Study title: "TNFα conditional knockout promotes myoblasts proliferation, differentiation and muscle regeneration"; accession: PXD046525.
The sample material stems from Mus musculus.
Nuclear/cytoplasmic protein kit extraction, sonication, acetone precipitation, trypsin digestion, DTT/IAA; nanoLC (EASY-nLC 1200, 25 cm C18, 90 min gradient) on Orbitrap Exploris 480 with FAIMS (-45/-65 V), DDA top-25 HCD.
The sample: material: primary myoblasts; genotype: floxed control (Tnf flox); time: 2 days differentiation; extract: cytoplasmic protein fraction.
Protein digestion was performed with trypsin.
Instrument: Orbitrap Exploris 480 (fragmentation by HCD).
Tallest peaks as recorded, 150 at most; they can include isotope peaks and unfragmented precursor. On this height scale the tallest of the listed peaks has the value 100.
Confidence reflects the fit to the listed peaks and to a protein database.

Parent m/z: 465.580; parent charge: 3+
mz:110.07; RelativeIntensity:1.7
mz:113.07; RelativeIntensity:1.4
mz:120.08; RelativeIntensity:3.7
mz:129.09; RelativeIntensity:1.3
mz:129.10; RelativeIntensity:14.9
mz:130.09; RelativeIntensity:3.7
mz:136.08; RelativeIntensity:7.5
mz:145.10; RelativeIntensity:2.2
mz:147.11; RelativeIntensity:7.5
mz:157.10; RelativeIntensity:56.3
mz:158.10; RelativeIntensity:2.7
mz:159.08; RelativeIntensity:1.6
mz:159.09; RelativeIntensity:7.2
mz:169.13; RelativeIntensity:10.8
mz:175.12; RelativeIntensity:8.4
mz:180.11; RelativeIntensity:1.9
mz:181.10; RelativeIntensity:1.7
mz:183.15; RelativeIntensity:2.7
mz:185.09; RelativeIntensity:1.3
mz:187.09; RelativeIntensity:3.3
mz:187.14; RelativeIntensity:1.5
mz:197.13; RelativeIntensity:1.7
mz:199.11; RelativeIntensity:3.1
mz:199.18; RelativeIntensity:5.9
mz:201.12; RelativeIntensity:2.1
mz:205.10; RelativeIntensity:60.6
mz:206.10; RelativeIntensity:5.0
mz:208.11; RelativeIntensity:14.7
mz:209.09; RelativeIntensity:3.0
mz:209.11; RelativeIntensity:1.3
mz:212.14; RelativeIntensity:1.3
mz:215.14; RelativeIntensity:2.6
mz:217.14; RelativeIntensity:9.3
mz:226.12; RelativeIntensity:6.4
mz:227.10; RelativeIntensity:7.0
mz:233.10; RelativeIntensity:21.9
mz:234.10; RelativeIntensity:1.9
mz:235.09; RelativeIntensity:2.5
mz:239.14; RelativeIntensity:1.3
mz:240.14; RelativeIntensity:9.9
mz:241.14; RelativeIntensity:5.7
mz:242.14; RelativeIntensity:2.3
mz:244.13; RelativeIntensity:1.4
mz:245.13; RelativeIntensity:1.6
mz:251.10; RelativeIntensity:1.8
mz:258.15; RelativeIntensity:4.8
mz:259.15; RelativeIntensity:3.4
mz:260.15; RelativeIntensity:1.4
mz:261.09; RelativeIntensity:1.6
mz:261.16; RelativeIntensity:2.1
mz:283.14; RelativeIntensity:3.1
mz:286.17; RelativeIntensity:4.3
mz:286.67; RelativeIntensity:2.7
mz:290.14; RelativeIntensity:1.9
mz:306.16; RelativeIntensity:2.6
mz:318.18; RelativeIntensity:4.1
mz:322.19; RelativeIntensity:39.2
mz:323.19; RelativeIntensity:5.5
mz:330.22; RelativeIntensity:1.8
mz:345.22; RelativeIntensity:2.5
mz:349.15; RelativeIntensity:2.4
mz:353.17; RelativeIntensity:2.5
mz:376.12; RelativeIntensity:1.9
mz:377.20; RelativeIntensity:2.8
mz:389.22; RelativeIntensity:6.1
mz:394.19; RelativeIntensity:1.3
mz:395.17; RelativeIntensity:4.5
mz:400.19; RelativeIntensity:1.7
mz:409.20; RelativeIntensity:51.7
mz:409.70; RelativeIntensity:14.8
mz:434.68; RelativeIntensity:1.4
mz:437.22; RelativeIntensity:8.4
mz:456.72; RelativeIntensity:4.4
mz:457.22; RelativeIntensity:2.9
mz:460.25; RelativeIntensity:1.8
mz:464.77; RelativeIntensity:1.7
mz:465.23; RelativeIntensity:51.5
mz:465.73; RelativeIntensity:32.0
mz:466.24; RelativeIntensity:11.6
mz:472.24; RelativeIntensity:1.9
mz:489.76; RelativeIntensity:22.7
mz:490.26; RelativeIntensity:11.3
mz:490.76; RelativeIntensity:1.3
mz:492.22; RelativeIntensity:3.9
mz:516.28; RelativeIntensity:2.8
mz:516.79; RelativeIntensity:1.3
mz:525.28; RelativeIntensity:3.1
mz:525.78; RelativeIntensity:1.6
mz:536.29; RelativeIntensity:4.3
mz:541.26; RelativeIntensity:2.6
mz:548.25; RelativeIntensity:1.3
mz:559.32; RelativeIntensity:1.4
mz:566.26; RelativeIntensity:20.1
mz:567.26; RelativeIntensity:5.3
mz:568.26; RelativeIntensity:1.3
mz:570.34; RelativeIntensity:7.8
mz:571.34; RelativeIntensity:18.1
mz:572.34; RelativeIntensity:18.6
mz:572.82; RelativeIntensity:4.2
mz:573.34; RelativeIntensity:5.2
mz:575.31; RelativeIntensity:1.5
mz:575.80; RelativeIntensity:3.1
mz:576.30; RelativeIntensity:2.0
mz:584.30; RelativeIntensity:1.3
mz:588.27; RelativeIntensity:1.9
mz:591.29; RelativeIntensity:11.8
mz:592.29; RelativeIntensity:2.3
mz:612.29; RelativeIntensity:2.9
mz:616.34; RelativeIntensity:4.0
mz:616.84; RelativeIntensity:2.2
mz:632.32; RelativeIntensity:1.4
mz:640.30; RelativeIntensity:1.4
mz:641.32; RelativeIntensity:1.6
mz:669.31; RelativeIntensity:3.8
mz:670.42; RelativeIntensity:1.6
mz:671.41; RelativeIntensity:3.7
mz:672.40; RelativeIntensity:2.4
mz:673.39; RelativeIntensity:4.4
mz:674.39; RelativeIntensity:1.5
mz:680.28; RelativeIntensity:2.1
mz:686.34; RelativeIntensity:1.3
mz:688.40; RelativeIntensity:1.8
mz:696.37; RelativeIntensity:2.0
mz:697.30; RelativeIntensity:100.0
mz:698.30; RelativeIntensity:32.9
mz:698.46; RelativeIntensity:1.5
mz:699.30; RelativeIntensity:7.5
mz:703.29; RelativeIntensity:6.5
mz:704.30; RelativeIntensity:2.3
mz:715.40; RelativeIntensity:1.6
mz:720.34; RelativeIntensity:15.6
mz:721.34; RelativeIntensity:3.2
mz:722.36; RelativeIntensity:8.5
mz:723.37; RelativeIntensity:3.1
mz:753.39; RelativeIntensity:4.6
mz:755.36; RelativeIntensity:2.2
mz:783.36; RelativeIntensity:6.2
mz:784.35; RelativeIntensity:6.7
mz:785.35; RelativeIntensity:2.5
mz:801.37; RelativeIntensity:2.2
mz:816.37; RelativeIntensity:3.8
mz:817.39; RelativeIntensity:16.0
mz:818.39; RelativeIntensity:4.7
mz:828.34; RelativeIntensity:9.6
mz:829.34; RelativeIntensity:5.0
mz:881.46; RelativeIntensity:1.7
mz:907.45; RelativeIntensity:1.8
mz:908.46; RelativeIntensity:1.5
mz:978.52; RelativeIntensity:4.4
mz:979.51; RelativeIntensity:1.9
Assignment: LMTAPQGHVDLGR
Match probability: 90%
Modifications: none | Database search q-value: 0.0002 | Protein: Farnesyl pyrophosphate synthase (Fdps, Q920E5) | Species: Mus musculus | Peptide ends: one end was not made by the enzyme | Residues whose order the peaks leave open: L11-G12
Ion assignments:
ion	m/z
y1	175.12
y3	345.22
y4	460.25
y5	559.32
y6	696.37
y7	753.39
y8	881.46
y9	978.52
y9^2	489.76
y10^2	525.28
y11^2	575.80
y12^2	641.32
b2	245.13
y12-H2O^2	632.32
a2	217.14
imm. H	110.07
y9^2 M+1	490.26
y9^2 M+2	490.76
y10^2 M+1	525.78
y11^2 M+1	576.30
y9 M+1	979.51